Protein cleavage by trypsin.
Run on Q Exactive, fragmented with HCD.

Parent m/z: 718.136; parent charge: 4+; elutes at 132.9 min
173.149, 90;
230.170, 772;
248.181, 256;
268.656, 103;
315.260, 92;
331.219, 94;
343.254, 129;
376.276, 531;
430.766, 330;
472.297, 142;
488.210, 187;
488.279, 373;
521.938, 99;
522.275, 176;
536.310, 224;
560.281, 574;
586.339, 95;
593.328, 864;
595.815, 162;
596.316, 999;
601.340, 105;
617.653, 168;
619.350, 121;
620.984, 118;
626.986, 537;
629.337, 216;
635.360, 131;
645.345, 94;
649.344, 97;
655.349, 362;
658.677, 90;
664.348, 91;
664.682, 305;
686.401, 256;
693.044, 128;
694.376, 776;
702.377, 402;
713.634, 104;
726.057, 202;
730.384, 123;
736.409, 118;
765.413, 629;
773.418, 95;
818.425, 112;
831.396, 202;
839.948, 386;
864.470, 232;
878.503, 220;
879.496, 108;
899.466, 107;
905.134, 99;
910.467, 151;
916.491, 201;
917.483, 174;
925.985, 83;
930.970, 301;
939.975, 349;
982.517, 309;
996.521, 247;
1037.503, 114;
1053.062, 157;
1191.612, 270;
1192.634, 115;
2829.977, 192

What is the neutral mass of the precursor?
The value is 2868.515 Da, the product of (m/z − 1.00728) and 4.

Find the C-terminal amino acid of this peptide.
Lysine (K).

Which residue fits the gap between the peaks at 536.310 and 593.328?
Spacing 57.018 -> glycine (G), residue mass 57.021.

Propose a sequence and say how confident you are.
(tmt)-TK(tmt)GDDTDTRDDISILATGC(cam)K(tmt)
Assignment confidence: confident, 99%

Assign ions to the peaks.
cleaved tag	230.170
y(2)²⁺	268.656
b(1)	331.219
y(1)	376.276
b(4)²⁺	430.766
internal DTRD	488.210
b(5)²⁺	488.279
b(10)³⁺	521.938
b(10)³⁺ M+1	522.275
y(2)	536.310
b(11)³⁺	560.281
y(3)	593.328
b(7)²⁺	596.316
b(13)³⁺	626.986
internal K(tmt)GDD	645.345
b(14)³⁺	664.682
y(4)	694.376
b(15)³⁺	702.377
prec-H2O⁴⁺	713.634
b(16)³⁺	726.057
y(5)	765.413
y(13)²⁺	839.948
y(6)	878.503
b(13)-H2O²⁺	930.970
b(13)²⁺	939.975
b(14)²⁺	996.521
b(15)²⁺	1053.062

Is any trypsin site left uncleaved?
Number missed: 2, directly after K2 and R9.

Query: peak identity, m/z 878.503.
That's y(6) at m/z 878.503, in other words the last 6 residues (LATGCK), charge 1+.

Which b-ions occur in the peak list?
b1, b4, b5, b7, b10, b11, b13, b14, b15 and b16.

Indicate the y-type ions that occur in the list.
y1, y2, y3, y4, y5, y6 and y13.